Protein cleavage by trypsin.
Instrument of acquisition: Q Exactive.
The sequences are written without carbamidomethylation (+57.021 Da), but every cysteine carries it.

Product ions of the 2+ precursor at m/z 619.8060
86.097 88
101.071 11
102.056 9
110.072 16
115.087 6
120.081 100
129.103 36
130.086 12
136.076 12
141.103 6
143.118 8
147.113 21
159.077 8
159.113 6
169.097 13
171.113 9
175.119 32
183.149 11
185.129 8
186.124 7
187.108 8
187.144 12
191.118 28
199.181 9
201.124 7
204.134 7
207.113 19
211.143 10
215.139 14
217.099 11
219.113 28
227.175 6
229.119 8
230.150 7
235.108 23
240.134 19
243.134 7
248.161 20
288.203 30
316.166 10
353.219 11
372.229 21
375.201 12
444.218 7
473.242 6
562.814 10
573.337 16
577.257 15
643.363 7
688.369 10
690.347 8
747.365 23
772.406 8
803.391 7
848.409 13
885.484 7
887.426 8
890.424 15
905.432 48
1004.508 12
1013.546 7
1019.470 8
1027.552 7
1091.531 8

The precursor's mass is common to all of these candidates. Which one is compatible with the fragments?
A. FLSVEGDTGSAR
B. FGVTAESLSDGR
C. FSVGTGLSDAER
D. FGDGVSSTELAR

(C)
Counting the matched b and y ions gives 2 for A, 2 for B, 10 for C and 2 for D.

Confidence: 99%
Peak labels:
175.119: y1
375.201: y3
577.257: y5
690.347: y6
747.365: y7
848.409: y8
905.432: y9
1004.508: y10
1091.531: y11
235.108: b2
887.426: y9-18
444.218: y9-18^2
217.099: b2-18
316.166: b3-18
207.113: a2
143.118: internal-GL-28
159.077: internal-GT
159.113: internal-SV-28
169.097: internal-SV-18
171.113: internal-GL
187.108: internal-SV
201.124: internal-LS
86.097: immonium L/I
102.056: immonium E
120.081: immonium F